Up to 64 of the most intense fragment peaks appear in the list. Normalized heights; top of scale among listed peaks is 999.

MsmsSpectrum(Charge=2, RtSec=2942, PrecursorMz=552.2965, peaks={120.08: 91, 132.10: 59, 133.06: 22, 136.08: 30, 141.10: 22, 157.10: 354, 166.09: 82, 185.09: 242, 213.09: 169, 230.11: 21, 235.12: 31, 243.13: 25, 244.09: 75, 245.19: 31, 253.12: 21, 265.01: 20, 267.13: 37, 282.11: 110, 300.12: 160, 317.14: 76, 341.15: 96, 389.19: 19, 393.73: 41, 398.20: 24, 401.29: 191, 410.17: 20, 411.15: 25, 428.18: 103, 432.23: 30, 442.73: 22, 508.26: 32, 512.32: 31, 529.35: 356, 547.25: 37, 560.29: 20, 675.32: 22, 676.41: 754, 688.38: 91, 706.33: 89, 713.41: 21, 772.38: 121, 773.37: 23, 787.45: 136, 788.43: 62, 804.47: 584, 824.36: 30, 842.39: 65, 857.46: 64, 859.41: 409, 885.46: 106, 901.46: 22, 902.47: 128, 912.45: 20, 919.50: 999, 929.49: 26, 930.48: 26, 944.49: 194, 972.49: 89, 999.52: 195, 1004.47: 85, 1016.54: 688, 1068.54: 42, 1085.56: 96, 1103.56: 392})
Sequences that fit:
1) SPDQFQRLL [99%]
Mods: none
Monoisotopic mass: 1102.5771 Da
Precursor error: +1.2 ppm
Explained intensity: 76%
Cleavages seen: 8 of 8
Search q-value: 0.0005
Protein's organism: Homo sapiens
Observed mass: 1102.578 Da
Order taken from the database: none
What each peak is: {"immonium F": 120.08, "y1": 132.10, "a2": 157.10, "b2": 185.09, "int PD": 213.09, "int DQ": 244.09, "y2": 245.19, "b3-H2O": 282.11, "b3": 300.12, "int PDQ": 341.15, "y3": 401.29, "b4-H2O": 410.17, "b4-NH3": 411.15, "b4": 428.18, "int FQR": 432.23, "y4-NH3": 512.32, "y4": 529.35, "int QFQR": 560.29, "y5": 676.41, "y6-NH3": 787.45, "y6": 804.47, "b7": 859.41, "y7-NH3": 902.47, "y7": 919.50, "a8": 944.49, "b8": 972.49, "y8-NH3": 999.52, "y8": 1016.54}

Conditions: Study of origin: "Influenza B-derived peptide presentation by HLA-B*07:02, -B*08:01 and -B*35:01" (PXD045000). This one is from Homo sapiens. Sample details: strain: C1R.B*07:02; material: B-lymphoblastoid cells; genotype: transfected with HLA-B*07:02; treatment: uninfected; extract: HLA class I peptides immunopurified with W6/32 antibody; fraction: pool 2. Enzyme field: none; sample not digested. Tandem mass spectra were obtained on Q Exactive.